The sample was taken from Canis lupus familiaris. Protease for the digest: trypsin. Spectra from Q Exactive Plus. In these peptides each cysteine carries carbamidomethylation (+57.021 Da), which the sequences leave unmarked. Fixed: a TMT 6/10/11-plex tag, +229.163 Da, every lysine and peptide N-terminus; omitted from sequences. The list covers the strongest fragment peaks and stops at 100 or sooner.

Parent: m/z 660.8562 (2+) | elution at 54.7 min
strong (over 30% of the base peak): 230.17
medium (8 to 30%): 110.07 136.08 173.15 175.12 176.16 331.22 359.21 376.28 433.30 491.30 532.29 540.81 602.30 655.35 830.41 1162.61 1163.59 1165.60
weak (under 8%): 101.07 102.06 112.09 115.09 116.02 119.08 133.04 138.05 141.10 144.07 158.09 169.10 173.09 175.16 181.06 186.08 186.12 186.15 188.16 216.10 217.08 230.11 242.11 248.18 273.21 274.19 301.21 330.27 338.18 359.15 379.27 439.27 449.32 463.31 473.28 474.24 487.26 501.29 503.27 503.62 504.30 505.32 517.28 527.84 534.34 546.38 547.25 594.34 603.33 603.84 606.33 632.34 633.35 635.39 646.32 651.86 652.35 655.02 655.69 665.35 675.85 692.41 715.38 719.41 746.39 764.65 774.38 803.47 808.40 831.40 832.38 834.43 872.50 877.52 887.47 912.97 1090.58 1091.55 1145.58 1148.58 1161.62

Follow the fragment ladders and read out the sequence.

The precursor, m/z 660.8562 with charge state 2+, has neutral mass 1319.698 Da.

y ions read from the C-terminal end; the starting point is water plus a proton (19.018):
y2 491.30: +472.28 = a gap that could be D + K(+229.16)
y3 606.33: +115.03 = D
y4 719.41: +113.08 = L/I
y5 834.43: +115.02 = D
Difference between MH+ and the last y ion: 486.28 = a gap that could be A + W, or E + Q, after taking off the terminal +229.16

b ions, from the N-terminus, starting at a proton (1.007):
b1 359.21: +358.20 = E with the terminal +229.16
b2 487.26: +128.05 = Q
b3 602.30: +115.04 = D
b4 715.38: +113.08 = L/I
b5 830.41: +115.03 = D
Final b -> MH+ less water: 472.28 = a gap that could be D + K(+229.16)

Putting the steps together: EQDLD<gap 472.28>. This is not a full sequence. Mass does not tell L from I, so L stands for either.

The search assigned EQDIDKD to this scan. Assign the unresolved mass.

The gap of 472.28 is K(+229.16)D, calculated 472.285.
The whole peptide comes to 1319.697 Da, against 1319.698 measured.

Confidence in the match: 98%
Fragment ions:
- Q immonium, 101.07
- E immonium, 102.06
- intact tag, 230.17
- a1, 331.22
- b1, 359.21
- y2-H2O, 473.28
- b2, 487.26
- y2, 491.30
- b6 2+, 594.34
- b3, 602.30
- y3, 606.33
- prec-H2O 2+, 651.86
- prec-NH3 2+, 652.35
- b4, 715.38
- y4, 719.41
- b5, 830.41
- y5, 834.43